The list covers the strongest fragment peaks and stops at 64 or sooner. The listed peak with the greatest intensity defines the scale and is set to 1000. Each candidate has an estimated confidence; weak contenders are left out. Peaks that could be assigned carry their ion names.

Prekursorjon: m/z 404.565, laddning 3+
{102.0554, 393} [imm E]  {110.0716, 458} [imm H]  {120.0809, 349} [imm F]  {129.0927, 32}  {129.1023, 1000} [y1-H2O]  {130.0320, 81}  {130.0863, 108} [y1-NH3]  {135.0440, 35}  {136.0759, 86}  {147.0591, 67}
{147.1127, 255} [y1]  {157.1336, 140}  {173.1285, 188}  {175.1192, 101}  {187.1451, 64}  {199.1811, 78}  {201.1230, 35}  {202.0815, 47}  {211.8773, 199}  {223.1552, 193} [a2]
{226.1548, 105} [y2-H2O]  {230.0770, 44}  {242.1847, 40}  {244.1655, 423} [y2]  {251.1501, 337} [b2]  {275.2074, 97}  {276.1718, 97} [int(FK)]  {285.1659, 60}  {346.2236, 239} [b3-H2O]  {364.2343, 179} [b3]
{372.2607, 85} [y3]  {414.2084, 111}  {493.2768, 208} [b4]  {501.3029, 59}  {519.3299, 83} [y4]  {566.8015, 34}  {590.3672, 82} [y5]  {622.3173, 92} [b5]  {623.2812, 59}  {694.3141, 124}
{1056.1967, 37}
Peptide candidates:
  HLIEEAFKPK [confident]
PTMs: none; Formula: C57H90N14O15; Calculated mass: 1210.6710 Da; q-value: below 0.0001

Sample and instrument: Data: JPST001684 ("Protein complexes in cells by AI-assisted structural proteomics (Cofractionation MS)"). Taxonomy: Bacillus subtilis subsp. subtilis str. 168. Digestion enzyme: trypsin. The instrument in this experiment was Q Exactive.